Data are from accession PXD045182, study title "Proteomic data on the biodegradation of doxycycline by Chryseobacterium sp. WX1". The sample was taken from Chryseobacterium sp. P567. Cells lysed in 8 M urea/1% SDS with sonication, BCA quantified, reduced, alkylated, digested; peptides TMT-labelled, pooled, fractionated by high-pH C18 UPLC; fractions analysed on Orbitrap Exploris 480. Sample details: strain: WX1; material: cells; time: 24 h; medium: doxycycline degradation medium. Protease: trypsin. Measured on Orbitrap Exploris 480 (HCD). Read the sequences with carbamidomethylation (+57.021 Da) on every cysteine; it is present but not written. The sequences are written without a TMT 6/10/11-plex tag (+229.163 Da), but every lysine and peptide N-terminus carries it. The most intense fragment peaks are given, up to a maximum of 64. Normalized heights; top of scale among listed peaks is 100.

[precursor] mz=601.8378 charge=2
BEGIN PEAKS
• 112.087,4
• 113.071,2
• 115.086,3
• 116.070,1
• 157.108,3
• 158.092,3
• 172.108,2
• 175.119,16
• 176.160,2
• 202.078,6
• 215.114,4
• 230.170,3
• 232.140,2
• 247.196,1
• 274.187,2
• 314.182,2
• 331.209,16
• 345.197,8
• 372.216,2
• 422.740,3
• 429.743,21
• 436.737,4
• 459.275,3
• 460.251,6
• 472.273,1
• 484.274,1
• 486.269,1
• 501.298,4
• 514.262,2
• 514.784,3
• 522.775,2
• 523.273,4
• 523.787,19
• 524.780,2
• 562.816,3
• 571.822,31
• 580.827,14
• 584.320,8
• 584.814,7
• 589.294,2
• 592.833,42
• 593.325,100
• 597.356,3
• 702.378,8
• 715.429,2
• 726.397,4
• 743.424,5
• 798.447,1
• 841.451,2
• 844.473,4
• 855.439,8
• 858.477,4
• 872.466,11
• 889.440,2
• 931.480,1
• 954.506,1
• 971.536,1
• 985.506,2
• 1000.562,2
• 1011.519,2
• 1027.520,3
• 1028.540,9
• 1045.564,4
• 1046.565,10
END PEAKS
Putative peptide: DRLEEVGR
Probability correct: 99%
Alternative assignments: none
Theoretical neutral mass: 1201.6618 Da | Error: -0.6 ppm | Cleavages seen: 7 of 7 | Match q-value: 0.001 | Precursor neutral mass: 1201.661 Da
Marked peaks: parent-NH3 2+ (593.33); parent-H2O 2+ (592.83); y7 2+ (429.74); y1 (175.12); y3 (331.21); b5 (872.47); y6 (702.38); b1 (345.20); b5-NH3 (855.44); y4 (460.25); b4 (743.42); imm(R-NH3) (112.09); b5 2+ (436.74); b4-NH3 (726.40); y7 (858.48); y2-NH3 (215.11); b2 (501.30); a5 (844.47); y1-NH3 (158.09); intact tag (230.17); b7 2+ (514.78); y1-H2O (157.11); b3-NH3 (597.36); a4 (715.43); y7-NH3 (841.45); y2 (232.14); y5 (589.29); y3-NH3 (314.18); b4 2+ (372.22); b6 (971.54); b6-NH3 (954.51); b2-NH3 (484.27); b6 2+ (486.27)